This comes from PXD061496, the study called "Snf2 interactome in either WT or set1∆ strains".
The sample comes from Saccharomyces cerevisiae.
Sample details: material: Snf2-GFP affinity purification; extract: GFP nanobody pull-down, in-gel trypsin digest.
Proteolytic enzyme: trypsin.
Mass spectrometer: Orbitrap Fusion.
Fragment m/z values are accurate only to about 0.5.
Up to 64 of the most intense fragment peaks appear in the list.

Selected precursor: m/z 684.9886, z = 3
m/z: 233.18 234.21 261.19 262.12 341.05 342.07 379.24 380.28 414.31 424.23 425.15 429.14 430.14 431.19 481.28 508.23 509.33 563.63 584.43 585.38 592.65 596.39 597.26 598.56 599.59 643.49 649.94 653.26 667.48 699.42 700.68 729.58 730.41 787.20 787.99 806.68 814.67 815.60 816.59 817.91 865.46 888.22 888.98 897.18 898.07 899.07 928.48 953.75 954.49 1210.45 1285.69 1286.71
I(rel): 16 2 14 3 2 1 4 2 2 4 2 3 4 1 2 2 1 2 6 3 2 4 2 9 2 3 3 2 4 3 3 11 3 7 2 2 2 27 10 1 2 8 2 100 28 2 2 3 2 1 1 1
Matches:
* FLYGDGN(+0.98)GKGDNDN(+0.98)GLGPLK: good, 95%
Intensity explained: 68%
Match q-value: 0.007
Precursor neutral mass: 2051.944 Da
Stretches of unproven order: F1-L2, G6-N7, G8-D11, N12-D13, G15-L16, G17-K20
What each peak is:
233.18	a2
261.19	b2
414.31	y4
424.23	b3
481.28	b4
584.43	y6
585.38	y6 iso1
596.39	b5
597.26	b5 iso1
598.56	y18^3
643.49	y13^2
699.42	y7
729.58	y15^2
787.20	y16^2
815.60	y17^2
888.22	y18-H2O^2 or b18-H2O^2
897.18	y18^2
928.48	y9
1285.69	y13